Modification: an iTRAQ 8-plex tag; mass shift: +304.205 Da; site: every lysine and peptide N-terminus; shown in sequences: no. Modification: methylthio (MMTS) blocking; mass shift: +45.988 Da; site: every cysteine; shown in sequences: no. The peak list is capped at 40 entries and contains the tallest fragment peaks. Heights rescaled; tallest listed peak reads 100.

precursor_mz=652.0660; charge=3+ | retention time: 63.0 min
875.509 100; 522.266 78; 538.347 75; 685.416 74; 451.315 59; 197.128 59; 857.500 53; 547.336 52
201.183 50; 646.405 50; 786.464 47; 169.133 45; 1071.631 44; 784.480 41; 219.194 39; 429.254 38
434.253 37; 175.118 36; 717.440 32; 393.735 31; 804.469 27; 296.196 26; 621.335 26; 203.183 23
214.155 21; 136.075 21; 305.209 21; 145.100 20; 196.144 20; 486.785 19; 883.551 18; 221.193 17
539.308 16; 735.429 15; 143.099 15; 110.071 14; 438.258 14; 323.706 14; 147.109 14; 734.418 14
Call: EIVASAPVVVFSK, probability 99%
Monoisotopic mass: 1953.1760 Da | Error: +0.1 ppm | Matched intensity: 61% | Measured neutral mass: 1953.176 Da
Ions assigned:
- 875.509: b6
- 538.347: y2
- 685.416: y3
- 451.315: y1
- 197.128: internal PV
- 857.500: b6-H2O
- 547.336: b2
- 646.405: b3
- 786.464: b5-H2O
- 169.133: internal PV-CO
- 1071.631: b8
- 784.480: y4
- 434.253: b1
- 717.440: b4
- 804.469: b5
- 296.196: internal PVV
- 305.209: cleaved tag
- 883.551: y5

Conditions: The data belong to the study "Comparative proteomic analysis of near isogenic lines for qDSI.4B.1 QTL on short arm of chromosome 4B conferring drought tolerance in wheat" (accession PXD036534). Organism of origin: Triticum aestivum. The sample: strain: near-isogenic line pair qDSI.4B.1-8; material: flag leaf; time: 7 days after anthesis; fraction: 8. Peptides were generated by digestion with trypsin. Instrument | Q Exactive HF.